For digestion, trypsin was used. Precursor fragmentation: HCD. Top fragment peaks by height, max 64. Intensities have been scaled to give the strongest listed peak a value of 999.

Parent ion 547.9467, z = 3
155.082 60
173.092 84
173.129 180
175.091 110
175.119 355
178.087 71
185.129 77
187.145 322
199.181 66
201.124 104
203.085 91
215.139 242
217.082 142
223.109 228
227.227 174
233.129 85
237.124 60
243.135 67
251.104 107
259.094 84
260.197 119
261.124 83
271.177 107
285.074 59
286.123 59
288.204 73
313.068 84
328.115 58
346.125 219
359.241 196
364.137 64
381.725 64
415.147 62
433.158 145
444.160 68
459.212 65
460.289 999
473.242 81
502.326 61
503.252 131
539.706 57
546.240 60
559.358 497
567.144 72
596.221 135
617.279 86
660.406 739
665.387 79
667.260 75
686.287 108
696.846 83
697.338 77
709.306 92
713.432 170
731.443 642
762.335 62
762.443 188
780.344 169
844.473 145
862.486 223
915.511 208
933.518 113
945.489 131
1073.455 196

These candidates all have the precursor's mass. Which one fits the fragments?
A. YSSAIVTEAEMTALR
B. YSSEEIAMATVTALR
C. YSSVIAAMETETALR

Selected: B, YSSEEIAMATVTALR. Matched b and y ions: 5 for A, 13 for B and 5 for C.

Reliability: secure
Assigned peaks: 175.119: y1 +R; 288.204: y2 +L; 359.241: y3 +A; 460.289: y4 +T; 559.358: y5 +V; 660.406: y6 +T; 731.443: y7 +A; 862.486: y8 +M; 933.518: y9 +A; 251.104: b2 +YS; 596.221: b5 +SEE; 709.306: b6 +I; 780.344: b7 +A; 271.177: y2-NH3; 713.432: y7-H2O; 844.473: y8-H2O; 915.511: y9-H2O; 762.335: b7-H2O; 223.109: a2; 155.082: int(AT-H2O); 173.092: int(AT); 173.129: int(TV-CO); 175.091: int(AM-CO); 185.129: int(IA); 201.124: int(TV); 203.085: int(AM); 215.139: int(EI-CO); 217.082: int(SE); 243.135: int(EI); 259.094: int(EE); 328.115: int(SEE-H2O); 346.125: int(SEE); 433.158: int(SSEE); 459.212: int(SEEI)